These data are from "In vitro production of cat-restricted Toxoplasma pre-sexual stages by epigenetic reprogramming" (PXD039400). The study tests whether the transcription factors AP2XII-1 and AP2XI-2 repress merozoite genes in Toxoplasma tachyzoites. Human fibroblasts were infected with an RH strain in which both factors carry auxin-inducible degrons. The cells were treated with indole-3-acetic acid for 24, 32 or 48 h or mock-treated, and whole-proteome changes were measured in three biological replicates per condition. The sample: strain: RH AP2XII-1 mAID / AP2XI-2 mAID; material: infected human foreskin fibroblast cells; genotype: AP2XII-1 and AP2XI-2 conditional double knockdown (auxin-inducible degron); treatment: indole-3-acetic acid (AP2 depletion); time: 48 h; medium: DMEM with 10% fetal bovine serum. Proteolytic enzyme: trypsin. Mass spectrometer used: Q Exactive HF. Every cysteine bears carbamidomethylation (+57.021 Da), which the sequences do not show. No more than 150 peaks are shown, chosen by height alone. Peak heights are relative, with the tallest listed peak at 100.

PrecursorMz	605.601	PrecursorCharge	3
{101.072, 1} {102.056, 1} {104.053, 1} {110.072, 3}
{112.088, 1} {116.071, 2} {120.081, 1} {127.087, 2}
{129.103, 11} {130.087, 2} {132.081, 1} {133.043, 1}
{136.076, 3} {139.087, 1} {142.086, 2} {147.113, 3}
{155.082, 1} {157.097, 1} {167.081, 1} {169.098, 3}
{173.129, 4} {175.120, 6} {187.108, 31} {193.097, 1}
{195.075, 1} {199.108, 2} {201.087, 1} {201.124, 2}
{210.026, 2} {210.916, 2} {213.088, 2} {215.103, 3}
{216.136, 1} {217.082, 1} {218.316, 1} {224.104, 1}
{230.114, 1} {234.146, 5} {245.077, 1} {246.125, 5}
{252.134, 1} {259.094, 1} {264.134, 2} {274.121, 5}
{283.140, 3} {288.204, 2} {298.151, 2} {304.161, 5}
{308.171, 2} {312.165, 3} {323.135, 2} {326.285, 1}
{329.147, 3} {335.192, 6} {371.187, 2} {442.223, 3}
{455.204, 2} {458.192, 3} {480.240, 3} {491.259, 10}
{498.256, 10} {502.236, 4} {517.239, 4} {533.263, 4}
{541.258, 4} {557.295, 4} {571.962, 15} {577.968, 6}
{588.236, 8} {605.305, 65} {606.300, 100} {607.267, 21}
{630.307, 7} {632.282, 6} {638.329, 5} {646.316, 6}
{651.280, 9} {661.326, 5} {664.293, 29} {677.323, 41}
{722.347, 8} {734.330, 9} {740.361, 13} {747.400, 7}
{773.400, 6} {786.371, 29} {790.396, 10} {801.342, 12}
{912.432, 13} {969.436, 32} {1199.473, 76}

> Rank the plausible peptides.
DVSWKDDGGDNQYTSK - 0.99

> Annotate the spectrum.
y11 = 1199.473; y9 = 969.436; a2 = 187.108; y12^2 = 664.293; y6 = 740.361; y1-H2O = 129.103; y4 = 498.256; y6-H2O = 722.347; y3 = 335.192; y2 = 234.146; internal SWKD = 517.239; b2 = 215.103; imm(Y) = 136.076; y4-H2O = 480.240; y1 = 147.113; y1-NH3 = 130.087; y2-H2O = 216.136; imm(Q) = 101.072

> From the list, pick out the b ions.
b2.

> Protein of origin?
SAG-related sequence SRS30A (TGVEG_273130, V4ZLN9, Toxoplasma gondii), residues 171 to 186.

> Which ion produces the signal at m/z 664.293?
m/z 664.293 represents y12^2, namely the last 12 residues (KDDGGDNQYTSK), charge 2+.

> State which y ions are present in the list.
y1, y2, y3, y4, y6, y9, y11 and y12.